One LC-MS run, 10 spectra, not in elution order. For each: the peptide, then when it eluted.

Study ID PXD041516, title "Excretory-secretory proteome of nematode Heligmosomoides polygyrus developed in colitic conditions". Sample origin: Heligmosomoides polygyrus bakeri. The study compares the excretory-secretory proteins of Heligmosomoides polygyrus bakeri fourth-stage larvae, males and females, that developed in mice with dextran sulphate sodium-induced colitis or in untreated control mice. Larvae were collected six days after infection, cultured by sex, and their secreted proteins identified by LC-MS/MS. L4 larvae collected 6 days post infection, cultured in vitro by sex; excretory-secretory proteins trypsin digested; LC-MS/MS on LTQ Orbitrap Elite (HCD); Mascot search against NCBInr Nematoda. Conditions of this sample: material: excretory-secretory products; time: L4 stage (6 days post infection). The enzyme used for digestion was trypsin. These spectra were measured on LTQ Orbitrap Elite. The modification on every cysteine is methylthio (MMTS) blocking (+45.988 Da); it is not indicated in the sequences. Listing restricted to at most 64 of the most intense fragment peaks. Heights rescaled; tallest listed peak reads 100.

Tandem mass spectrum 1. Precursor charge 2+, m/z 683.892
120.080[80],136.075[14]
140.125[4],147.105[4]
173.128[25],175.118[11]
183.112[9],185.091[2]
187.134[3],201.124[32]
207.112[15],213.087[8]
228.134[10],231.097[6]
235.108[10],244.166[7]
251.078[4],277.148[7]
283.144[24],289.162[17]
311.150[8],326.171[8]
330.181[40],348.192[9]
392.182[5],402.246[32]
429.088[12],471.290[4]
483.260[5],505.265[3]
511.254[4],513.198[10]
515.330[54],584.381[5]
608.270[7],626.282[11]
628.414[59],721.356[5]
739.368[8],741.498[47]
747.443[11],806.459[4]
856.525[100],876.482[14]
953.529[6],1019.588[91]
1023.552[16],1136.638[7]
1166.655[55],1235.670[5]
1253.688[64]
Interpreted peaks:
175.118  y1 +R
289.162  y2 +N
402.246  y3 +L
515.330  y4 +L
628.414  y5 +L
741.498  y6 +L
856.525  y7 +D
1019.588  y8 +Y
1166.655  y9 +F
1253.688  y10 +S
201.124  b2 +IS
348.192  b3 +F
511.254  b4 +Y
626.282  b5 +D
739.368  b6 +L
1235.670  y10-H2O
183.112  b2-H2O
330.181  b3-H2O
608.270  b5-H2O
721.356  b6-H2O
173.128  a2
483.260  a4
207.112  int(SF-CO)
228.134  int(LN)
235.108  int(SF)
392.182  int(YDL)
505.265  int(YDLL)
513.198  int(SFYD)
120.080  imm(F)
136.075  imm(Y)
Sequence: ISFYDLLLLNR
Est. probability: 99%
Lower-ranked matches: n/a
RT: 148.1 min

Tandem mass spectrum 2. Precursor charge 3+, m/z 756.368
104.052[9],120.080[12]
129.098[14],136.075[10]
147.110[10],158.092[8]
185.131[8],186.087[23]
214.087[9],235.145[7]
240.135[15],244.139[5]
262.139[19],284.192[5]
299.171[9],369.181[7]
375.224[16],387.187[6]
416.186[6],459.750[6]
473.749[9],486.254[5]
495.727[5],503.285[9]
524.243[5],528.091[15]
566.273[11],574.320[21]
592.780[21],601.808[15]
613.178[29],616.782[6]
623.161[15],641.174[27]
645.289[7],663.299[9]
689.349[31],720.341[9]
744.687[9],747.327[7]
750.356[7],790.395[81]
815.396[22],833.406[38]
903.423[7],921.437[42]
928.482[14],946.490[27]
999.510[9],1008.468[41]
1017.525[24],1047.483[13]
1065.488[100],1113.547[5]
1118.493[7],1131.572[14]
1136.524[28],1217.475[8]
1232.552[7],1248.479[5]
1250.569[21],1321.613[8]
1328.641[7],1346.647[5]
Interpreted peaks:
262.139  y2 +DK
375.224  y3 +I
503.285  y4 +Q
574.320  y5 +A
689.349  y6 +D
790.395  y7 +T
921.437  y8 +M
1008.468  y9 +S
1065.488  y10 +G
1136.524  y11 +A
1250.569  y12 +N
1321.613  y13 +A
387.187  b3 +Q[Deamidated]KE
663.299  b5 +FE
833.406  b7 +GL
946.490  b8 +L
473.749  b8^2+
1017.525  b9 +A
1131.572  b10 +N
601.808  b11^2+ +A
1346.647  b13 +GS
486.254  y4-NH3
903.423  y8-H2O
495.727  y9-H2O^2+
1047.483  y10-H2O
524.243  y10-H2O^2+
1232.552  y12-H2O
616.782  y12-H2O^2+
240.135  b2-H2O
369.181  b3-H2O
645.289  b5-H2O
815.396  b7-H2O
928.482  b8-H2O
999.510  b9-H2O
1113.547  b10-H2O
1328.641  b13-H2O
750.356  p-H2O^3+
158.092  int(AN-CO)
186.087  int(AN)
299.171  int(LAN)
104.052  imm(M)
120.080  imm(F)
Sequence: Q[Deamidated]KEFEGLLANAGSMTDAQIDK
Est. probability: 99%
Lower-ranked matches: n/a
RT: 107.4 min

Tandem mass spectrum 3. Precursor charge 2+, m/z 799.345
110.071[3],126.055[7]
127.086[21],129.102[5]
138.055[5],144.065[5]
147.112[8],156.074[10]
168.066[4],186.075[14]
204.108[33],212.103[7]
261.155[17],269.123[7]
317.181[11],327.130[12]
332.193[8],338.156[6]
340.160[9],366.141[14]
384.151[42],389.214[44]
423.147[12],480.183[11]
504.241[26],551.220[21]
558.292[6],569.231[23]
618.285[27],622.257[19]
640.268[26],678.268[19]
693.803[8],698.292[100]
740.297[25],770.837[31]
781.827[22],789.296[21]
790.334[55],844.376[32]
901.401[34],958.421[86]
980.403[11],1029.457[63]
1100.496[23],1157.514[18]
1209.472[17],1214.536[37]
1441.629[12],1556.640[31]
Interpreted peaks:
147.112  y1 +K
261.155  y3 +GG
332.193  y4 +A
389.214  y5 +G
504.241  y6 +N[Deamidated]
618.285  y8 +GG
844.376  y10 +PE
901.401  y11 +G
958.421  y12 +G
1029.457  y13 +A
1100.496  y14 +A
1157.514  y15 +G
1214.536  y16 +G
693.803  y18^2+ +GD
770.837  y20^2+ +PG
212.103  b3 +GPG
269.123  b4 +G
384.151  b5 +D
569.231  b8 +GGA
640.268  b9 +A
980.403  b13
1209.472  b16 +GGN[Deamidated]
129.102  y1-H2O
366.141  b5-H2O
480.183  b7-H2O
551.220  b8-H2O
622.257  b9-H2O
127.086  a2
790.334  p-H2O^2+
327.130  int(PGGD)
Sequence: GPGGDGGAAGGPEGGN[Deamidated]GAGGK
Est. probability: 99%
Lower-ranked matches: n/a
RT: 26.9 min

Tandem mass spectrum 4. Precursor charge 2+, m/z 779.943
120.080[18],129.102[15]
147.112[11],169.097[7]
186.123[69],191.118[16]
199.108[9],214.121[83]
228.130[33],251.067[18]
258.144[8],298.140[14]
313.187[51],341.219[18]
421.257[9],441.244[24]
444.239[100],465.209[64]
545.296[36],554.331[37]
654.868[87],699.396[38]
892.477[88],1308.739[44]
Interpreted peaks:
147.112  y1 +K
444.239  y4 +PAE
545.296  y5 +T
892.477  y8 +LSF
214.121  b2 +NV
313.187  b3 +V
441.244  b4 +Q
554.331  b5 +L
129.102  y1-H2O
258.144  y2-H2O
186.123  a2
169.097  int(PA)
199.108  int(TP)
298.140  int(PAE)
341.219  int(VQL)
120.080  imm(F)
Sequence: NVVQLILSFTPAEK
Est. probability: 99%
Lower-ranked matches: n/a
RT: 170.3 min

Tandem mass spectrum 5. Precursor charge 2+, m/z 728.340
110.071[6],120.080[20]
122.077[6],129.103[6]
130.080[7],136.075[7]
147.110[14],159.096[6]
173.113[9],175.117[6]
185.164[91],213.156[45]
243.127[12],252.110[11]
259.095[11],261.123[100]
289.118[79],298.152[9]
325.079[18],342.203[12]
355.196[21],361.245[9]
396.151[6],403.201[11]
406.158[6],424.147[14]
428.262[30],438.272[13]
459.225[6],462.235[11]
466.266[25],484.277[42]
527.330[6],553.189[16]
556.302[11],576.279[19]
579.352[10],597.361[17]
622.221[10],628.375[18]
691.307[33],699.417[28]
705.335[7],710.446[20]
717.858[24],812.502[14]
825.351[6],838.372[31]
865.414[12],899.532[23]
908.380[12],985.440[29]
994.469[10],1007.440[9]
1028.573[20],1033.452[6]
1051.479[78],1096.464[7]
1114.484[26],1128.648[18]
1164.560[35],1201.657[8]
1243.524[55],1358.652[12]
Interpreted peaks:
147.110  y1 +K
462.235  y3 +WE
576.279  y4 +N
691.307  y5 +N[Deamidated]
838.372  y6 +F
985.440  y7 +F
1114.484  y8 +E
1243.524  y9 +E
213.156  b2 +VI
342.203  b3 +E
129.103  y1-H2O
1096.464  y8-H2O
185.164  a2
406.158  int(EEF)
120.080  imm(F)
Sequence: VIEEFFN[Deamidated]NWEK
Est. probability: 95%
Lower-ranked matches: n/a
RT: 110.0 min

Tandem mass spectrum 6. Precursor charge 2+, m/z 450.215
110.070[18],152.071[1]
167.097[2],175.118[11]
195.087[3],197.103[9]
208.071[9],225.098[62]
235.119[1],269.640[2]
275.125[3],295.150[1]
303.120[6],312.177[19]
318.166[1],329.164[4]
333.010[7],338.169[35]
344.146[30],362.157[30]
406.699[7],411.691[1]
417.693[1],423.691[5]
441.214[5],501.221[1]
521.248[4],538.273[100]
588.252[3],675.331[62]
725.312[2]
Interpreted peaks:
175.118  y1 +R
312.177  y2 +H
538.273  y4 +PE
269.640  y4^2+
675.331  y5 +H
338.169  y5^2+
406.699  y6^2+ +H
225.098  b2 +SH
362.157  b3 +H
588.252  b5 +PE
725.312  b6 +H
295.150  y2-NH3
521.248  y4-NH3
329.164  y5-H2O^2+
344.146  b3-H2O
197.103  a2
235.119  int(HP)
275.125  int(HH)
501.221  int(HHPE)
110.070  imm(H)
Sequence: SHHPEHR
Est. probability: 99%
Lower-ranked matches: n/a
RT: 24.1 min

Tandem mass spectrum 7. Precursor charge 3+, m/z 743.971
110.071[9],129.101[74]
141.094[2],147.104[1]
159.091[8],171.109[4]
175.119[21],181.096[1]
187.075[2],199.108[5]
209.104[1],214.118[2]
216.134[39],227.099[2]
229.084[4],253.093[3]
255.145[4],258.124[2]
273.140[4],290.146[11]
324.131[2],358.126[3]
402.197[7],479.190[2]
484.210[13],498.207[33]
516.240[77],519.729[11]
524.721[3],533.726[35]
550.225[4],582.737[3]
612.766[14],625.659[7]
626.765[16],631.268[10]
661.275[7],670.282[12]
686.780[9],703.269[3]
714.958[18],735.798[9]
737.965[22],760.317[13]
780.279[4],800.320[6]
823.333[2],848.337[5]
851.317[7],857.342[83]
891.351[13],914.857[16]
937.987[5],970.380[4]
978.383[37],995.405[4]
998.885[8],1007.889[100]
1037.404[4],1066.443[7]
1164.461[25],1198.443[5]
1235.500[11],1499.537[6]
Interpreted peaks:
175.119  y1 +R
290.146  y2 +D
516.240  y4 +PE
631.268  y5 +D
760.317  y6 +E
891.351  y7 +M
978.383  y8 +S
1164.461  y9 +W
582.737  y9^2+
1235.500  y10 +A
686.780  y11^2+ +H
857.342  y14^2+ +PED
914.857  y15^2+ +D
1007.889  y17^2+ +GE
714.958  y18^3+ +K
216.134  b2 +SK
402.197  b4 +GE
995.405  b9
498.207  b9^2+
1066.443  b10 +A
533.726  b10^2+
626.765  b11^2+ +W
670.282  b12^2+ +S
735.798  b13^2+ +M
800.320  b14^2+ +E
848.337  y14-H2O^2+
970.380  y16-H2O^2+
998.885  y17-H2O^2+
199.108  b2-NH3
255.145  b3-H2O
524.721  b10-H2O^2+
661.275  b12-H2O^2+
737.965  p-H2O^3+
209.104  int(HA)
253.093  int(DH)
258.124  int(AW)
324.131  int(DHA)
479.190  int(PEDH)
550.225  int(PEDHA)
110.071  imm(H)
159.091  imm(W)
Sequence: SKGEDPEDHAWSMEDPEDR
Est. probability: 99%
Lower-ranked matches: n/a
RT: 66.2 min

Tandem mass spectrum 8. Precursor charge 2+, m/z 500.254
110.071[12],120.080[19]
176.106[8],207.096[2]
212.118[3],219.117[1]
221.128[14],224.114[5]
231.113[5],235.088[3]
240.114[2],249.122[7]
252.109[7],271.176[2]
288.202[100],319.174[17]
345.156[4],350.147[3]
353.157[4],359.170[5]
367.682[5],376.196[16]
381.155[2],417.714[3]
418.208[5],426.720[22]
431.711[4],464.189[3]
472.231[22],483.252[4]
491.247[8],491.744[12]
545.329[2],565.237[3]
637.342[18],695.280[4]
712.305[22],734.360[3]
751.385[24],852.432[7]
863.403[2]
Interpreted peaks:
288.202  y2 +LR
637.342  y5 +HPD
319.174  y5^2+
751.385  y6 +N
376.196  y6^2+
852.432  y7 +T
426.720  y7^2+
249.122  b2 +FT
712.305  b6
271.176  y2-NH3
483.252  y4-NH3
734.360  y6-NH3
367.682  y6-NH3^2+
417.714  y7-H2O^2+
418.208  y7-NH3^2+
231.113  b2-H2O
345.156  b3-H2O
695.280  b6-NH3
221.128  a2
491.247  p-H2O^2+
491.744  p-NH3^2+
224.114  int(NH-CO)
252.109  int(NH)
350.147  int(HPD)
353.157  int(TNH)
464.189  int(NHPD)
110.071  imm(H)
120.080  imm(F)
Sequence: FTNHPDLR
Est. probability: 95%
Lower-ranked matches: n/a
RT: 90.9 min

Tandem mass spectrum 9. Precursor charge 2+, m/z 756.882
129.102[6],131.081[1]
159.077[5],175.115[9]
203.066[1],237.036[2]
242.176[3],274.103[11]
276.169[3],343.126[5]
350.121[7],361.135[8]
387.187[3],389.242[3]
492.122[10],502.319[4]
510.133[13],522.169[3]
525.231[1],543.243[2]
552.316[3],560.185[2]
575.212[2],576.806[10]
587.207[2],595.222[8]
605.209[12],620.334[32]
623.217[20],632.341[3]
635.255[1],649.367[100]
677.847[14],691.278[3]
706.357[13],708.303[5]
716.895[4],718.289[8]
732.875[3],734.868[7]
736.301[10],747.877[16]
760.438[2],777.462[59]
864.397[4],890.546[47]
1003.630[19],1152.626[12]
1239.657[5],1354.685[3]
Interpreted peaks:
276.169  y2 +TR
552.316  y4 +YL
649.367  y5 +P
777.462  y6 +K
890.546  y7 +L
1003.630  y8 +L
502.319  y8^2+
1152.626  y9 +C
1239.657  y10 +S
620.334  y10^2+
1354.685  y11 +D
677.847  y11^2+
706.357  y12^2+ +G
159.077  b2 +TG
274.103  b3 +D
361.135  b4 +S
510.133  b5 +C
623.217  b6 +L
736.301  b7 +L
864.397  b8 +K
632.341  y5-NH3
760.438  y6-NH3
343.126  b4-H2O
492.122  b5-H2O
605.209  b6-H2O
718.289  b7-H2O
131.081  a2
595.222  a6
708.303  a7
747.877  p-H2O^2+
203.066  int(DS)
237.036  int(SC)
350.121  int(SCL)
Sequence: TGDSCLLKPYLTR
Est. probability: 99%
Lower-ranked matches: n/a
RT: 104.4 min

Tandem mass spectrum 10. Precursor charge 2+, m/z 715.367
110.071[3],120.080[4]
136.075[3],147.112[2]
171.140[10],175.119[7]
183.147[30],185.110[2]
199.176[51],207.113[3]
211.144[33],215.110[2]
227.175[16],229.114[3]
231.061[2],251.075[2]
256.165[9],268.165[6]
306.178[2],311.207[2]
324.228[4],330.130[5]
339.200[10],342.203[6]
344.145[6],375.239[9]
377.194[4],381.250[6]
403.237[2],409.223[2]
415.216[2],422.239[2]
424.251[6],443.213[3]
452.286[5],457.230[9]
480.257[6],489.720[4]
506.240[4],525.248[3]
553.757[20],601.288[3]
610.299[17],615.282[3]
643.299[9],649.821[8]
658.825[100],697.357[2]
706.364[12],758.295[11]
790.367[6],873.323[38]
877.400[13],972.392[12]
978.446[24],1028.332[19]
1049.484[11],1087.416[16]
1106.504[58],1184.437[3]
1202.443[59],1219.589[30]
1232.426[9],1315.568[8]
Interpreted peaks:
175.119  y1 +R
377.194  y3 +AM
506.240  y4 +E
643.299  y5 +H
790.367  y6 +F
877.400  y7 +S
978.446  y8 +T
1049.484  y9 +A
525.248  y9^2+
1106.504  y10 +G
553.757  y10^2+
1219.589  y11 +I
610.299  y11^2+
658.825  y12^2+ +P
211.144  b2 +LP
324.228  b3 +I
381.250  b4 +G
452.286  b5 +A
601.288  y11-H2O^2+
649.821  y12-H2O^2+
183.147  a2
706.364  p-H2O^2+
268.165  int(PIG)
110.071  imm(H)
120.080  imm(F)
Sequence: LPIGATSFHEAMR
Est. probability: 99%
Lower-ranked matches: n/a
RT: 109.2 min